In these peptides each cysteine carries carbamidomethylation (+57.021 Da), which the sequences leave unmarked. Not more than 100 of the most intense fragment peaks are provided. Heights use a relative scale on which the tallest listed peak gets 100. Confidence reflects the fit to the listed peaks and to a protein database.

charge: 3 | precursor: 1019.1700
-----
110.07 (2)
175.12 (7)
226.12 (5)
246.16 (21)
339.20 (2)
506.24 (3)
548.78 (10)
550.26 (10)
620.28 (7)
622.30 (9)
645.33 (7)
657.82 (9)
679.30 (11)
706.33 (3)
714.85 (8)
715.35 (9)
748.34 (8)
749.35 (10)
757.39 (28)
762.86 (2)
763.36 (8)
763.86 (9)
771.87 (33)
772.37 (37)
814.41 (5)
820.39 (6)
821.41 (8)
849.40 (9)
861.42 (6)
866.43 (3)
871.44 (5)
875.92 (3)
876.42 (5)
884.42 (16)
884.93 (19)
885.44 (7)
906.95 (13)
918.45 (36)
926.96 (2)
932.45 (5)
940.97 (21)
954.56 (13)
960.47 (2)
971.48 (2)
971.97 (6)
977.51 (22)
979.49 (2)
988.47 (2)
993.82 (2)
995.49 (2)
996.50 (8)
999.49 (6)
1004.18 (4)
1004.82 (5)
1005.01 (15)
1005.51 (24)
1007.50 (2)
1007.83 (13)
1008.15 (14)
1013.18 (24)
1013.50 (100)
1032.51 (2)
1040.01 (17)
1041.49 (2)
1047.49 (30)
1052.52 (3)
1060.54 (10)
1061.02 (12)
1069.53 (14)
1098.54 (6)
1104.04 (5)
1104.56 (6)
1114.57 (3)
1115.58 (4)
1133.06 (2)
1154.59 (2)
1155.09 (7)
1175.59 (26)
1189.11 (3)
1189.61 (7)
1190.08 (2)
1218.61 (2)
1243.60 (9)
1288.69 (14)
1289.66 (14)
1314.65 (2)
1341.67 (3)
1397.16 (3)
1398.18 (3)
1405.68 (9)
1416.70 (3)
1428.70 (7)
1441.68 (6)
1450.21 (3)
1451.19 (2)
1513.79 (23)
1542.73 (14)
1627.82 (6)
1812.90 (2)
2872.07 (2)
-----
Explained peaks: 175.12 (y_1), 246.16 (y_2), 506.24 (y_4), 620.28 (y_5), 748.34 (y_6), 861.42 (y_7), 918.45 (y_8), 1047.49 (y_9), 1175.59 (y_10), 1288.69 (y_11), 1513.79 (y_13), 757.39 (y_13++), 1627.82 (y_14), 814.41 (y_14++), 871.44 (y_15++), 1812.90 (y_16), 906.95 (y_16++), 971.48 (y_17++), 1040.01 (y_18++), 1104.04 (y_19++), 1189.11 (y_21++), 1450.21 (y_25++), 550.26 (b_4), 679.30 (b_5), 849.40 (b_7), 977.51 (b_8), 1114.57 (b_9), 1243.60 (b_10), 622.30 (b_10++), 1314.65 (b_11), 657.82 (b_11++), 1428.70 (b_12), 714.85 (b_12++), 1542.73 (b_13), 771.87 (b_13++), 820.39 (b_14++), 884.42 (b_15++), 940.97 (b_16++), 1005.01 (b_17++), 1069.53 (b_18++), 1154.59 (b_20++), 1218.61 (b_21++), 1405.68 (b_24++), 1441.68 (y_25-NH3++), 960.47 (b_8-NH3), 548.78 (b_9-H2O++), 706.33 (b_12-NH3++), 762.86 (b_13-H2O++), 763.36 (b_13-NH3++), 875.92 (b_15-NH3++), 932.45 (b_16-NH3++), 996.50 (b_17-NH3++), 1060.54 (b_18-H2O++), 1061.02 (b_18-NH3++), 1397.16 (b_24-NH3++), 821.41 (a_7), 1013.18 (precursor-H2O+++), 1013.50 (precursor-NH3+++), 226.12 (internal-PQ), 339.20 (internal-PQL), 110.07 (imm H), 715.35 (b_12++ 13C), 763.86 (b_13-NH3++ 13C), 772.37 (b_13++ 13C), 876.42 (b_15-NH3++ 13C), 884.93 (b_15++ 13C), 1005.51 (b_17++ 13C), 1189.61 (y_21++ 13C)
Shortlist:
1. RTYEEGLKHEANNPQLKEGLQNMEAR [0.99]
Elemental formula: C128H207N41O44S; Calculated monoisotopic mass: 3054.4941 Da; Precursor error: -1.9 ppm; Protein: Stress-induced-phosphoprotein 1 (STIP1, P31948); Organism: Homo sapiens

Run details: Organism: Homo sapiens. Proteolysis was carried out with trypsin. The technique used to fragment the peptides was HCD.